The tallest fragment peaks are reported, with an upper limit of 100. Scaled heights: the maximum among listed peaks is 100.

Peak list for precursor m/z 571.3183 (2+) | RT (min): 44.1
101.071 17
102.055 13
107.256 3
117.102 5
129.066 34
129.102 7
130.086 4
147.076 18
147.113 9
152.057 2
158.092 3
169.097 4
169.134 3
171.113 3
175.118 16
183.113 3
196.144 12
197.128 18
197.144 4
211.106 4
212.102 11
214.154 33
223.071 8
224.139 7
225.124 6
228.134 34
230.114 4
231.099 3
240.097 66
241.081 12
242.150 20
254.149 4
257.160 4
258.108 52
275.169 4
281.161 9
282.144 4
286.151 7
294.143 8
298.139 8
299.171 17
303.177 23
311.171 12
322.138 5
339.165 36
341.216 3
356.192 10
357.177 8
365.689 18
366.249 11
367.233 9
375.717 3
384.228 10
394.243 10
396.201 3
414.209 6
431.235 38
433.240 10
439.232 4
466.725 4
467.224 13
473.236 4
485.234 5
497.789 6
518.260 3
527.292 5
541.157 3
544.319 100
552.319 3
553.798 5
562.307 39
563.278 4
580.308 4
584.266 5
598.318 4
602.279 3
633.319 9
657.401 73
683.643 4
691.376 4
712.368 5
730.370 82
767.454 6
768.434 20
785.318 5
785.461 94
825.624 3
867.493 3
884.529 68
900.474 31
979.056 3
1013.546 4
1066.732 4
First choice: EQVQILQQR
Match probability: 99%
Not ruled out: none close
PTMs: none; Elemental formula: C48H84N16O16; Error: -2.7 ppm; Share of listed intensity explained: 54%; Bonds covered: 7 of 8; Precursor neutral mass: 1140.622 Da
Identified fragments: y4 = 544.319 | y6 = 785.461 | y5 = 657.401 | y7 = 884.529 | b2-H2O = 240.097 | b2 = 258.108 | y3 = 431.235 | b3-H2O = 339.165 | internal QV = 228.134 | y2 = 303.177 | y6-NH3 = 768.434 | immonium Q = 101.071 | y1 = 175.118 | a1 = 102.055 | b4-H2O = 467.224 | b2-NH3 = 241.081 | internal QVQ = 356.192 | b3 = 357.177 | y2-NH3 = 286.151 | y3-NH3 = 414.209 | y4-NH3 = 527.292 | b4 = 485.234 | a2 = 230.114 | b5-H2O = 580.308 | b5 = 598.318 | internal VQI = 341.216 | y1-NH3 = 158.092
Probable second peptide in the scan: QLGLPAESAQK (2+), giving y1 = 147.113 | b2 = 242.150 | y2 = 275.169 | b3 = 299.171 | y4 = 433.240 | y6 = 633.319 | y7 = 730.370 | y9 = 900.474

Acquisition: Sample: Marchantia polymorpha. Conditions of this sample: run type: fraction series; material: thallus with rhizoids; pooled conditions: Tak-1, Tak-2, Mpfer-1, Mpmri-1; extract: strong cation exchange fractionation; fraction: SCX fraction 5. Protease used: trypsin. The instrument was Q Exactive Plus, and the fragmentation method was HCD.